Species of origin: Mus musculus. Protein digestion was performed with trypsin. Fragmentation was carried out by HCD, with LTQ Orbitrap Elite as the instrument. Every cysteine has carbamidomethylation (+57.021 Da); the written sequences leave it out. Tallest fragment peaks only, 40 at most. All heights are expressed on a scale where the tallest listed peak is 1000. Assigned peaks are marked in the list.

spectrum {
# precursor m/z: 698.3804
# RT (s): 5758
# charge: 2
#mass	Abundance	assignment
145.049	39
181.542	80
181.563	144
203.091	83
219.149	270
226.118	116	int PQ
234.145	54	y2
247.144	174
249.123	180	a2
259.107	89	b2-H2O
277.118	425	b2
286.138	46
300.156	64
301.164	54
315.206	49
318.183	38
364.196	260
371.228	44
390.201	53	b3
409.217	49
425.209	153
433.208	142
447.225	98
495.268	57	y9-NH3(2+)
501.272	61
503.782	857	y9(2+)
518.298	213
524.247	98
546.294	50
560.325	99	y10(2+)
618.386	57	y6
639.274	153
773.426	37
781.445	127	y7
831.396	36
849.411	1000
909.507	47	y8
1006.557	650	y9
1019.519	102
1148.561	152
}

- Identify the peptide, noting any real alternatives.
  EFLPQYSALISK (99%)

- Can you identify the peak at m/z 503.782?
  That's y9(2+) at m/z 503.782, in other words the last 9 residues (PQYSALISK), charge 2+.

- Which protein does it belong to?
  Interferon gamma inducible protein 47 (Ifi47, Q99M59), residues 23 to 34.

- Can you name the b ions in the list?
  b2 and b3.

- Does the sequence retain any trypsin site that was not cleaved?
  No.